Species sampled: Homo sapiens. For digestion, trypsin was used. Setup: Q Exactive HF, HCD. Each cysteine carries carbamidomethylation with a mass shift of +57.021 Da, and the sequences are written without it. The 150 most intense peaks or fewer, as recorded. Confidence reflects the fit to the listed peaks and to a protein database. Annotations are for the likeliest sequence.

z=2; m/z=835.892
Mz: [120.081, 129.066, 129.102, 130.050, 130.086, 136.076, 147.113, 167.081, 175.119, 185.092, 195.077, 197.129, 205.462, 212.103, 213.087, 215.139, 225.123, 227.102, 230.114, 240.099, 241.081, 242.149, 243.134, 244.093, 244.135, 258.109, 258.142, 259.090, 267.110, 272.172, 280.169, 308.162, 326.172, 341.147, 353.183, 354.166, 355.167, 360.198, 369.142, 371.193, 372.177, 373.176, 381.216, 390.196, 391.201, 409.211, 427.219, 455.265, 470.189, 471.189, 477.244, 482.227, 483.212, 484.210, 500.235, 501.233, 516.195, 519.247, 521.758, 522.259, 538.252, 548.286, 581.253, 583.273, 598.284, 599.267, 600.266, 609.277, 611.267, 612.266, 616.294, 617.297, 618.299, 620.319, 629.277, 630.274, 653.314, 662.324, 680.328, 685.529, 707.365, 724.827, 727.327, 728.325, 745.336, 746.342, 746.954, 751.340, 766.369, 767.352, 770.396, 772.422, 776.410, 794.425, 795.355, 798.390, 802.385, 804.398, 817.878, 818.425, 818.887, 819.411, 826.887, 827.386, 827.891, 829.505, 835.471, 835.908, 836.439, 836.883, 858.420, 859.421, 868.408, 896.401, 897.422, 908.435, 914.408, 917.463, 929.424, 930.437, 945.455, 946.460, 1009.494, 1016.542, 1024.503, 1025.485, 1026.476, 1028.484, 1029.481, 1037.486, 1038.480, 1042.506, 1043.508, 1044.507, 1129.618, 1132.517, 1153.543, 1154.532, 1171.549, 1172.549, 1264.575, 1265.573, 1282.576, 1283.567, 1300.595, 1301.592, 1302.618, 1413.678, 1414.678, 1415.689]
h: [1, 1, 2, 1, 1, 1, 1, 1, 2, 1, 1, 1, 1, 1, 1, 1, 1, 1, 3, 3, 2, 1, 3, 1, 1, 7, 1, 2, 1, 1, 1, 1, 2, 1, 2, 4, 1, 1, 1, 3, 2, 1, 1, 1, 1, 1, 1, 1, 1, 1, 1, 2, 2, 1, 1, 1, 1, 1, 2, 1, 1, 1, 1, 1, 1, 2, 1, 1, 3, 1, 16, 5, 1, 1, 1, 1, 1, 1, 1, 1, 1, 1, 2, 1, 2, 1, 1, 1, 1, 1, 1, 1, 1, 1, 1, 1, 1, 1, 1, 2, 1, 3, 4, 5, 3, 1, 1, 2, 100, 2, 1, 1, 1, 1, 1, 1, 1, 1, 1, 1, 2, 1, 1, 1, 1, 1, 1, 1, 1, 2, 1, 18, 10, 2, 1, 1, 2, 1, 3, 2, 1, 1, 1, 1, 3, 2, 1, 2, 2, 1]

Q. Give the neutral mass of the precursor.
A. From (m/z − 1.00728) × 2 we get 1669.769 Da.

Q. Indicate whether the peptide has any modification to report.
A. None to report.

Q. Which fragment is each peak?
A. 147.113 y_1 +K, 390.196 y_3 +NE, 616.294 y_5 +PE, 745.336 y_6 +E, 858.420 y_7 +L, 945.455 y_8 +S, 1042.506 y_9 +P, 521.758 y_9 2+, 1171.549 y_10 +E, 1300.595 y_11 +E, 1413.678 y_12 +I, 258.109 b_2 +QE, 371.193 b_3 +I, 500.235 b_4 +E, 629.277 b_5 +E, 129.102 y_1-H2O, 130.086 y_1-NH3, 258.142 y_2-H2O, 501.233 y_4-H2O, 598.284 y_5-H2O, 599.267 y_5-NH3, 727.327 y_6-H2O, 1024.503 y_9-H2O, 1025.485 y_9-NH3, 1153.543 y_10-H2O, 1154.532 y_10-NH3, 1282.576 y_11-H2O, 240.099 b_2-H2O, 241.081 b_2-NH3, 353.183 b_3-H2O, 354.166 b_3-NH3, 482.227 b_4-H2O, 483.212 b_4-NH3, 611.267 b_5-H2O, 795.355 b_7-H2O, 908.435 b_8-H2O, 1037.486 b_9-H2O, 230.114 a_2, 826.887 p-H2O 2+, 167.081 PS-H2O internal, 185.092 PS internal, 215.139 EI-CO internal, 225.123 EI-H2O internal, 227.102 EP internal, 243.134 EI internal, 244.093 EN internal, 259.090 EE internal, 341.147 PEN internal, 372.177 EIE internal, 427.219 EPSL internal, 470.189 EPEN internal, 653.314 PSLEPE internal, 244.135 EI internal isotope, 355.167 b_3-NH3 isotope, 391.201 y_3 isotope, 471.189 EPEN internal isotope, 522.259 y_9 2+ isotope, 600.266 y_5-NH3 isotope, 612.266 b_5-H2O isotope, 617.297 y_5 isotope, 618.299 y_5 2nd isotope, 630.274 b_5 isotope, 728.325 y_6-H2O isotope, 746.342 y_6 isotope, 827.386 p-H2O 2+ isotope, 827.891 p-H2O 2+ 2nd isotope, 859.421 y_7 isotope, 946.460 y_8 isotope, 1038.480 b_9-H2O isotope, 1043.508 y_9 isotope, 1044.507 y_9 2nd isotope, 1172.549 y_10 isotope, 1301.592 y_11 isotope, 1414.678 y_12 isotope, 1415.689 y_12 2nd isotope

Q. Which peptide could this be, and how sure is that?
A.
  QEIEEPSLEPENEK - 99%

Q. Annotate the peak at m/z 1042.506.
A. At m/z 1042.506 the ion is y_9, which denotes the last 9 residues (PSLEPENEK), charge 1+.

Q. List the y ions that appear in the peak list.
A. y1, y3, y5, y6, y7, y8, y9, y10, y11 and y12.

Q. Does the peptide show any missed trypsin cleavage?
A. The peptide contains none.